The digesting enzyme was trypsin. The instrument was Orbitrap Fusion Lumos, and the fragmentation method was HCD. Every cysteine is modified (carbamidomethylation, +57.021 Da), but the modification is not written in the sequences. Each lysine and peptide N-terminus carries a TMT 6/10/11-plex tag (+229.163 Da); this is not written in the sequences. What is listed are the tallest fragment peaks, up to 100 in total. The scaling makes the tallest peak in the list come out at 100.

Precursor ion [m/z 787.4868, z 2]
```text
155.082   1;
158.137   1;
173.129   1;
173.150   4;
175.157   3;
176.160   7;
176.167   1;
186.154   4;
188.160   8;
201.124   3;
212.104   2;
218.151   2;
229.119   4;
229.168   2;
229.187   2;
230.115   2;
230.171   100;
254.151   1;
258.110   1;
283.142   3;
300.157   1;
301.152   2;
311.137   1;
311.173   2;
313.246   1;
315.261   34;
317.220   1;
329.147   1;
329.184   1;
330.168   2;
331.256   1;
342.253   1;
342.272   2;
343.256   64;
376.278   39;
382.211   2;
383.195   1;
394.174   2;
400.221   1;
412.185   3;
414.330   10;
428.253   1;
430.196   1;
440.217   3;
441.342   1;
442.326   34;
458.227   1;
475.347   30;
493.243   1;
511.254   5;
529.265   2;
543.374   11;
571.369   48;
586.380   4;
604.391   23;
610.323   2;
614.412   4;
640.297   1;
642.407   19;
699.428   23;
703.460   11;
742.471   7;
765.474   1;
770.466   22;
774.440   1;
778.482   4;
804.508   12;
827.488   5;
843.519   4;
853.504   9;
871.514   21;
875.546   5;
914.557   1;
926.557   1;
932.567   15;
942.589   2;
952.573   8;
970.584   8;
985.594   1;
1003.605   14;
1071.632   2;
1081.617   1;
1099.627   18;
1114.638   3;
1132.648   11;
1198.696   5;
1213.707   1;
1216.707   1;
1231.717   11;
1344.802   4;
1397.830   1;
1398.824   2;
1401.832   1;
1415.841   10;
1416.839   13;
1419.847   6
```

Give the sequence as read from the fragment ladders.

For the precursor at m/z 787.4868 in charge state 2+, the neutral mass is 1572.959 Da.

y ions read from the C-terminal end; the starting point is water plus a proton (19.018):
y1 376.278: +357.260 = K(+229.16)
y2 475.347: +99.069 = V
y3 604.391: +129.044 = E
y4 703.460: +99.069 = V
y5 804.508: +101.048 = T
y6 875.546: +71.038 = A
y7 932.567: +57.021 = G
y8 1003.605: +71.038 = A
y9 1132.648: +129.043 = E
y10 1231.717: +99.069 = V
From the end of the y ladder to the whole peptide (MH+): 342.25 = L/I with the terminal +229.16

b ions in order from the N-terminus, measured from a proton (1.007):
b1 343.256: +342.249 = L/I with the terminal +229.16
b2 442.326: +99.070 = V
b3 571.369: +129.043 = E
b4 642.407: +71.038 = A
b5 699.428: +57.021 = G
b6 770.466: +71.038 = A
b7 871.514: +101.048 = T
b8 970.584: +99.070 = V
b9 1099.627: +129.043 = E
b10 1198.696: +99.069 = V
Final b -> MH+ less water: 357.26 = K(+229.16)

The spectrum matches LVEAGATVEVK, whose calculated mass is 1572.949 Da. The steps do not tell L from I, so the letters chosen there are not shown by the ladders.

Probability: 99%
Peak labels:
230.171  whole tag
343.256  b1
571.369  b3
376.278  y1
442.326  b2
315.261  a1
475.347  y2
604.391  y3
699.428  b5
770.466  b6
871.514  b7
642.407  b4
1099.627  b9
932.567  y7
1003.605  y8
804.508  y5
1132.648  y9
703.460  y4
1231.717  y10
543.374  a3
414.330  a2
853.504  b7-H2O
970.584  b8
952.573  b8-H2O
742.471  a6
1198.696  b10
875.546  y6
778.482  precursor-H2O²⁺
586.380  y3-H2O
614.412  a4
843.519  a7
229.119  int(VE)
201.124  int(TV)
1114.638  y9-H2O
212.104  int(GAT-H2O)
330.168  int(TVE)
942.589  a8
1071.632  a9
230.115  int(GAT)
301.152  int(AGAT)
1081.617  b9-H2O
173.129  int(TV-CO)
329.184  int(GATV)
329.147  int(EAGA)
914.557  y7-H2O
985.594  y8-H2O
1213.707  y10-H2O
300.157  int(VEA)
258.110  int(EAG)